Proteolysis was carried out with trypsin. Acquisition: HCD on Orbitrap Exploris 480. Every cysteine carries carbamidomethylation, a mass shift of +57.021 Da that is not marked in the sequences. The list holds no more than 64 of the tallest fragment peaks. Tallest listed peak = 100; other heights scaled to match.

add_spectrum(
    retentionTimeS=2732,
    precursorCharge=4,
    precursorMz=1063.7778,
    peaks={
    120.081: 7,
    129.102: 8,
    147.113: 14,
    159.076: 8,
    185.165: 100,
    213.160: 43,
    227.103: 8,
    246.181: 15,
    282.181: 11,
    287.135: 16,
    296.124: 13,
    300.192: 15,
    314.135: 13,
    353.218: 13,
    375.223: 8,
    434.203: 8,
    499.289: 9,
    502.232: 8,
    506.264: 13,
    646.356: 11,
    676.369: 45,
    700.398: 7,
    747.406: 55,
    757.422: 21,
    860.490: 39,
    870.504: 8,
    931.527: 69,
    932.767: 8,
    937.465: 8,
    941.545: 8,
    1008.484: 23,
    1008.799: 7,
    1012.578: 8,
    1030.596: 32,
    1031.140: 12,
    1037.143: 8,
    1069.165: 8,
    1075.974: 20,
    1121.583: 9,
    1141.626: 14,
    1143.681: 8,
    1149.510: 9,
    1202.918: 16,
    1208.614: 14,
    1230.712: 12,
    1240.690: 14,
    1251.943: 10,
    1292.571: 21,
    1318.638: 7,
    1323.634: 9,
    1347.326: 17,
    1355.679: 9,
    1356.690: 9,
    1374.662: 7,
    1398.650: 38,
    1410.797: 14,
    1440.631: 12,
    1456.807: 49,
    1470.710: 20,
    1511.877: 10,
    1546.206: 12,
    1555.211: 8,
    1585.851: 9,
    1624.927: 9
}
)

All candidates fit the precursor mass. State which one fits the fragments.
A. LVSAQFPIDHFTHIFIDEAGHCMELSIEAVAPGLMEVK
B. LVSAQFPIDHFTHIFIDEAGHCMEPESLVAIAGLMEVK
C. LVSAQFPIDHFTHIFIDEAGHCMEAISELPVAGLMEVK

The peptide is LVSAQFPIDHFTHIFIDEAGHCMEPESLVAIAGLMEVK (B).

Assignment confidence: secure
Explained peaks: 185.165 a2 | 931.527 y9 | 747.406 y7 | 1456.807 y14 | 676.369 y6 | 213.160 b2 | 860.490 y8 | 1398.650 b24^2 | 1030.596 y10 | 1347.326 y36^3 | 1202.918 y32^3 | 287.135 int(SAQ) | 300.192 b3 | 246.181 y2 | 147.113 y1 | 314.135 int(PES) | 353.218 b4-H2O | 296.124 int(PES-H2O) | 506.264 y4 | 1230.712 y12 | 1546.206 b27-H2O^2 | 646.356 b6 | 282.181 b3-H2O | 1251.943 y33^3 | 1356.690 b12 | 499.289 b5 | 1323.634 y24^2 | 1585.851 y15 | 227.103 int(EP) | 1555.211 b27^2 | 1037.143 b27^3 | 1012.578 y10-H2O | 159.076 int(SA) | 434.203 int(SAQF) | 129.102 y1-H2O | 932.767 b24^3 | 1143.681 y11 | 375.223 y3 | 120.081 imm. F